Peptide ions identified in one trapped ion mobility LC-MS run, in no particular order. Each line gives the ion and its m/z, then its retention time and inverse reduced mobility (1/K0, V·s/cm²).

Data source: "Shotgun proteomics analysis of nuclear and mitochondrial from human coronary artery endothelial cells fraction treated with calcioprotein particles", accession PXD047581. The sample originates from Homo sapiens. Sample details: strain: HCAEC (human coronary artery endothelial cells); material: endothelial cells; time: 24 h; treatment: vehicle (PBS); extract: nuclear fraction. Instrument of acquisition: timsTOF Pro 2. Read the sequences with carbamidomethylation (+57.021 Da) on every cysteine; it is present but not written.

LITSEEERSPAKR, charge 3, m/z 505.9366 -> 1/K0 0.824, RT 8.3 min
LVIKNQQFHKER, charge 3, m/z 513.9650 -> 1/K0 0.851, RT 8.4 min
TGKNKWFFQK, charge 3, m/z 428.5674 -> 1/K0 0.737, RT 14.3 min
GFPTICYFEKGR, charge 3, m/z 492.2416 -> 1/K0 0.756, RT 31.3 min
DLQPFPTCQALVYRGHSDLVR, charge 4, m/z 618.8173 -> 1/K0 0.873, RT 34.8 min
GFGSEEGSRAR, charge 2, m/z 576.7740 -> 1/K0 0.932, RT 7.6 min
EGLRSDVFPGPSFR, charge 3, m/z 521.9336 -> 1/K0 0.778, RT 30.0 min
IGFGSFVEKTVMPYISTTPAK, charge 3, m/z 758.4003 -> 1/K0 0.912, RT 46.9 min
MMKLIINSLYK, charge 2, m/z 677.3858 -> 1/K0 0.997, RT 34.4 min
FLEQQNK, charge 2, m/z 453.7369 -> 1/K0 0.803, RT 9.3 min
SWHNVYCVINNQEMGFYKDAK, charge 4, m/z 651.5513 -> 1/K0 0.889, RT 34.1 min
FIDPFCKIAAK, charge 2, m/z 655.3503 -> 1/K0 0.970, RT 31.7 min
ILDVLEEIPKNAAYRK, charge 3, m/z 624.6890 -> 1/K0 0.886, RT 34.2 min
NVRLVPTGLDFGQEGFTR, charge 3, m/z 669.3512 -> 1/K0 0.811, RT 40.2 min
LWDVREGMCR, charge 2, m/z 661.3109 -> 1/K0 0.954, RT 21.5 min
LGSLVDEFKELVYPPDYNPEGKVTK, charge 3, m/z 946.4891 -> 1/K0 1.061, RT 46.8 min
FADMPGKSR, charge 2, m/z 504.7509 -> 1/K0 0.878, RT 9.5 min
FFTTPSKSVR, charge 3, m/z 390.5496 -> 1/K0 0.791, RT 13.3 min
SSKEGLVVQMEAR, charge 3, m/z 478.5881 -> 1/K0 0.769, RT 16.6 min
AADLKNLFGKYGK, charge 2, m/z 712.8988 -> 1/K0 1.005, RT 24.0 min
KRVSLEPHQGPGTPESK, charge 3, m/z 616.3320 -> 1/K0 0.860, RT 8.3 min
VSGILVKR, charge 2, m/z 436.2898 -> 1/K0 0.807, RT 10.7 min
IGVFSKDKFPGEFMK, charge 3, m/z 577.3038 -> 1/K0 0.847, RT 31.9 min
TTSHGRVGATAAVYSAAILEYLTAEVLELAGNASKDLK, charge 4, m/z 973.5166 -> 1/K0 1.218, RT 54.5 min
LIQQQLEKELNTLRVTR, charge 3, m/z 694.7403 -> 1/K0 0.931, RT 36.2 min
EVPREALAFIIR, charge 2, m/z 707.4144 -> 1/K0 1.017, RT 38.6 min
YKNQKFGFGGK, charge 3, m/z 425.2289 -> 1/K0 0.764, RT 9.2 min
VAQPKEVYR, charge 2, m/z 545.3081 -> 1/K0 0.924, RT 8.6 min
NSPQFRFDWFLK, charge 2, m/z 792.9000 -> 1/K0 1.067, RT 44.9 min
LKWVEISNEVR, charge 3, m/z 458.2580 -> 1/K0 0.774, RT 26.9 min
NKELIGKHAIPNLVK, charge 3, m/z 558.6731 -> 1/K0 0.854, RT 17.9 min
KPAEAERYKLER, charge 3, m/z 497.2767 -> 1/K0 0.836, RT 8.0 min
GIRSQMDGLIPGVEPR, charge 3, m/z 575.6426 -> 1/K0 0.884, RT 31.5 min
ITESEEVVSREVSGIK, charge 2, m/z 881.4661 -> 1/K0 1.137, RT 23.5 min
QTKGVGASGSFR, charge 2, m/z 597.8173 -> 1/K0 0.929, RT 8.2 min
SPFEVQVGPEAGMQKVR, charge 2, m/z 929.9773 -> 1/K0 1.144, RT 27.5 min